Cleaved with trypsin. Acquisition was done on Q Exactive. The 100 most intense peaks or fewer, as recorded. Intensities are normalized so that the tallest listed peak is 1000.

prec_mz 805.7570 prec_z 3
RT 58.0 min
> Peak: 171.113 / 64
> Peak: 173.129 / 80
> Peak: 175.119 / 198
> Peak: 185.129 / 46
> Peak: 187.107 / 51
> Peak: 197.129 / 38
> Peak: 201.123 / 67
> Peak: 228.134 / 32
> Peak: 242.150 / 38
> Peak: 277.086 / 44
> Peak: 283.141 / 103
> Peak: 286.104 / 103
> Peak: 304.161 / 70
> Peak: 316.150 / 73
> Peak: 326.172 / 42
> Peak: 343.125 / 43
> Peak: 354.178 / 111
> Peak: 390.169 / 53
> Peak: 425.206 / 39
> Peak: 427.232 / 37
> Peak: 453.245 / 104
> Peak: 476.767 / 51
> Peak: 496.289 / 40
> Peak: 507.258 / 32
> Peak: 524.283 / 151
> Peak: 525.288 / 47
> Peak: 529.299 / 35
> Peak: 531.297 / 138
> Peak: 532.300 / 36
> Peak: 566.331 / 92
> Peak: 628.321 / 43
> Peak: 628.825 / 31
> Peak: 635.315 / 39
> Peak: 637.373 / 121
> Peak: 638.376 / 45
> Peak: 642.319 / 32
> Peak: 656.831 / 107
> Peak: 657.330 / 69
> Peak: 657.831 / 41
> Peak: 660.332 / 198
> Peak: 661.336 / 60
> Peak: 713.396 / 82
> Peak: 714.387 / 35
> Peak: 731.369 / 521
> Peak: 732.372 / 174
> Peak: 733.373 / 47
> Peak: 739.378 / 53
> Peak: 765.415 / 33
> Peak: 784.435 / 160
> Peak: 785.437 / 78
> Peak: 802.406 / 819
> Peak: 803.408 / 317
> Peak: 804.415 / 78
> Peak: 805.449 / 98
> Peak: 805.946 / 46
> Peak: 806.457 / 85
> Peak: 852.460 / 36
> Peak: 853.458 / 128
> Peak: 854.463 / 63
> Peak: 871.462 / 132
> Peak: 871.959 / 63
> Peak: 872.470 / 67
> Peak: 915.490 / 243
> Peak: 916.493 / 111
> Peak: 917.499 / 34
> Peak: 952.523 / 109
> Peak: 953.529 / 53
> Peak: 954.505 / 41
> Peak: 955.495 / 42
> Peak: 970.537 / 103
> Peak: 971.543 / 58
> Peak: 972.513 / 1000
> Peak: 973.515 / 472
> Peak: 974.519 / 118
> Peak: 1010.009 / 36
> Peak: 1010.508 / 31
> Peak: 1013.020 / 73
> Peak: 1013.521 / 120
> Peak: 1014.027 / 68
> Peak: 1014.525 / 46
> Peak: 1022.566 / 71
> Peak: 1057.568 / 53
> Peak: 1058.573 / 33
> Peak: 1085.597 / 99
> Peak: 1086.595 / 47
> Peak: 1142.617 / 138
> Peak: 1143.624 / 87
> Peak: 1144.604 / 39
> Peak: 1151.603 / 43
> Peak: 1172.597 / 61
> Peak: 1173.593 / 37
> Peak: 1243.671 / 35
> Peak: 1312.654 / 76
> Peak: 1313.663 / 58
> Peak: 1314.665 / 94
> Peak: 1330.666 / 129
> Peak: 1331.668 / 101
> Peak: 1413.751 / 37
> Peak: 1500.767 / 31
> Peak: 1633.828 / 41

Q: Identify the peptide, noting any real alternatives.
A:
- APGQAVLFSVSDTGIGIAAENLER: 95%

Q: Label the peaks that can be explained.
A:
175.119: y1+
304.161: y2+
660.332: y5+
731.369: y6+
802.406: y7+
915.490: y8+
972.513: y9+
1085.597: y10+
1142.617: y11+
1243.671: y12+
354.178: b4+
524.283: b6+
637.373: b7+
784.435: b8+
871.462: b9+
970.537: b10+
1057.568: b11+
1172.597: b12+
1330.666: b14+
1500.767: b16+
642.319: y5-H2O+
954.505: y9-H2O+
955.495: y9-NH3+
507.258: b6-NH3+
853.458: b9-H2O+
952.523: b10-H2O+
1312.654: b14-H2O+
496.289: a6+
1144.604: a12+
171.113: int. AV
185.129: int. IA
187.107: int. SV
228.134: int. NL
242.150: int. GIA
283.141: int. PGQ
453.245: int. PGQAV
566.331: int. PGQAVL
525.288: b6+ 13C
638.376: b7+ 13C
661.336: y5+ 13C
732.372: y6+ 13C
733.373: y6+ 13C2
785.437: b8+ 13C
803.408: y7+ 13C
804.415: y7+ 13C2
854.463: b9-H2O+ 13C
872.470: b9+ 13C
916.493: y8+ 13C
917.499: y8+ 13C2
953.529: b10-H2O+ 13C
971.543: b10+ 13C
973.515: y9+ 13C
974.519: y9+ 13C2
1058.573: b11+ 13C
1086.595: y10+ 13C
1143.624: y11+ 13C
1173.593: b12+ 13C
1313.663: b14-H2O+ 13C
1314.665: b14-H2O+ 13C2
1331.668: b14+ 13C

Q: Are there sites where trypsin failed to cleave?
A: No, none.

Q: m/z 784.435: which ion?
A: The peak at m/z 784.435 is b8+: the first 8 residues (APGQAVLF), charge 1+.